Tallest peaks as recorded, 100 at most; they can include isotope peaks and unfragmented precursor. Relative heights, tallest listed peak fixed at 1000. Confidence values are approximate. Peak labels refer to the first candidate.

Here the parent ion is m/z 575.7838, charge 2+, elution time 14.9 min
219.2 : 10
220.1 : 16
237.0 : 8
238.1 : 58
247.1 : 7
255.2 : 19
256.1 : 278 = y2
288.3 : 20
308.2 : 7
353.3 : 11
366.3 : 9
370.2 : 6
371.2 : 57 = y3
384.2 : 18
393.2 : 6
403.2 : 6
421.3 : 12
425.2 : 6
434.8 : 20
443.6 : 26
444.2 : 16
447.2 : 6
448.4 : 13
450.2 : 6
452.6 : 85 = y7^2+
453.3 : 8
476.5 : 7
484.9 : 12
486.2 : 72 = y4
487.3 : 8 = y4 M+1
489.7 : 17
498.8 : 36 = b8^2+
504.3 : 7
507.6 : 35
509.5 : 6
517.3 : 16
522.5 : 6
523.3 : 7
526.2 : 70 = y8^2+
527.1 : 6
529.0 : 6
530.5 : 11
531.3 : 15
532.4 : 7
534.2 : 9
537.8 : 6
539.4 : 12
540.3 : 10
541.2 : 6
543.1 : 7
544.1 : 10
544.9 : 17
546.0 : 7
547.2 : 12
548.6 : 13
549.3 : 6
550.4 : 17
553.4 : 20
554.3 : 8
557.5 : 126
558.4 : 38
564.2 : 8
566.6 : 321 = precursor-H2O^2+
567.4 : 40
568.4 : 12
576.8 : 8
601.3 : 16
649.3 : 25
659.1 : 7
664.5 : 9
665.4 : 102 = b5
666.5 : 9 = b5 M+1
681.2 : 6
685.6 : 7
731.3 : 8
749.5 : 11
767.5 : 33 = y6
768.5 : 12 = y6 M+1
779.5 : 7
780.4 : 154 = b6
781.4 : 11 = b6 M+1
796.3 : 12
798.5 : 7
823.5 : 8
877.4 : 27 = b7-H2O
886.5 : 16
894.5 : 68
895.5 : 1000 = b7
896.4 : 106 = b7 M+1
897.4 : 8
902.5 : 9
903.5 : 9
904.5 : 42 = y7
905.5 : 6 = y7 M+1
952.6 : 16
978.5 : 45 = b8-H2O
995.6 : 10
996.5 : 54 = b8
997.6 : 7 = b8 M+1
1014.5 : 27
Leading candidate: VFHR[Label:13C(6)15N(4)]DDDTK[Label:13C(6)15N(2)] 99%
Mods: a heavy SILAC label on R4 and a heavy SILAC label on K9; Chemical formula: C36[13C]12H73N9[15N]6O17; Theoretical neutral mass: 1149.5534 Da; Precursor mass error: -0.3 ppm; Share of listed intensity explained: 69%; Backbone bonds with an ion: 7 of 8; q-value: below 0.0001; Residues the ladder does not order: R4-D5

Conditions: The sample derives from Staphylococcus aureus subsp. aureus str. Newman. Digestion: trypsin. The data were collected using CID fragmentation. The fragment scans are low resolution (about ±0.5 m/z).